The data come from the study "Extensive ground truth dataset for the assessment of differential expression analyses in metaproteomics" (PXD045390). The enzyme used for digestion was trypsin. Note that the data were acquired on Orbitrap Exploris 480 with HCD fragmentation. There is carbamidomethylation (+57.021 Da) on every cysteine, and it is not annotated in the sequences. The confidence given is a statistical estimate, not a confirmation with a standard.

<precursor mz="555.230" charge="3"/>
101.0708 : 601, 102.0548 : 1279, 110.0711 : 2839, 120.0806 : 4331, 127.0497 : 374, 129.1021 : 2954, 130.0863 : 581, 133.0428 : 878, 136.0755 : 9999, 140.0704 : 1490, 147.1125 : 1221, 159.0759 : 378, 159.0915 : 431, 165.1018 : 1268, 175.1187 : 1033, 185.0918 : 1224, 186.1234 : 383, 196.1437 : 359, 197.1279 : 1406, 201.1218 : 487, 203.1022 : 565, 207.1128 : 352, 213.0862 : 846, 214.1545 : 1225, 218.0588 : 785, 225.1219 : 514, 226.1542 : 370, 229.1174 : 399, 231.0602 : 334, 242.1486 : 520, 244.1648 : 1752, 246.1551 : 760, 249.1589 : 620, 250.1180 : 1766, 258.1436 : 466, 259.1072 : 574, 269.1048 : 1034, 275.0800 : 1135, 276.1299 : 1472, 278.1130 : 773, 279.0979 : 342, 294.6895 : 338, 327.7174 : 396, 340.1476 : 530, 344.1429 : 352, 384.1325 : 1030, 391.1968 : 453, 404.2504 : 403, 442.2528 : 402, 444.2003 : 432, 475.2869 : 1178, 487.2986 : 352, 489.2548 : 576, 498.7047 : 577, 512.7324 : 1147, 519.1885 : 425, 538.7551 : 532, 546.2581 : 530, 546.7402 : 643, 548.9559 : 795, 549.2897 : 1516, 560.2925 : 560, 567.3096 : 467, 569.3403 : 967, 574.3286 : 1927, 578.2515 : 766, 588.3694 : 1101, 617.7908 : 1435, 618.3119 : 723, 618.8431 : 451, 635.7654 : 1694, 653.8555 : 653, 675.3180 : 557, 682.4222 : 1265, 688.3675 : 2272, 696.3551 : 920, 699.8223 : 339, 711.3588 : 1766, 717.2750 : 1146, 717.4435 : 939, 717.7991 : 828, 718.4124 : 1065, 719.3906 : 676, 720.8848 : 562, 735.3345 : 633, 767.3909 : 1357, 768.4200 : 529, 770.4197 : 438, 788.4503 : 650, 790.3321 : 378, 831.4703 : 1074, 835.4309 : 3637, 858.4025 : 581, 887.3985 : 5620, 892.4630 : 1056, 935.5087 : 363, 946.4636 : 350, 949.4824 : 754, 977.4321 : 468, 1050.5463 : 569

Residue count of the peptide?
13 residues in total.

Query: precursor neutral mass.
1662.668 Da, the result of (m/z minus 1.00728) times 3.

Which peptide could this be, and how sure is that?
{"ETYDMHPDDAWQR": "99%"}

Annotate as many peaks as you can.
[(136.0755, "imm(Y)"), (887.3985, "y7"), (110.0711, "imm(H)"), (635.7654, "y10^2+"), (102.0548, "a1"), (512.7324, "y8^2+"), (175.1187, "y1"), (384.1325, "internal-DMH"), (213.0862, "b2-18"), (578.2515, "y9^2+"), (101.0708, "imm(Q)"), (489.2548, "y3"), (203.1022, "a2"), (560.2925, "y4"), (675.3180, "y5"), (444.2003, "y7^2+"), (159.0915, "imm(W)")]
Probable second peptide in the scan: QLDAGKDFAELAKEK, 3+, precursor 554.96. Ions: y1 147.1125, b2 242.1486, y3 404.2504, y4 475.2869, y5 588.3694, y7 788.4503, b9 946.4636, y9 1050.5463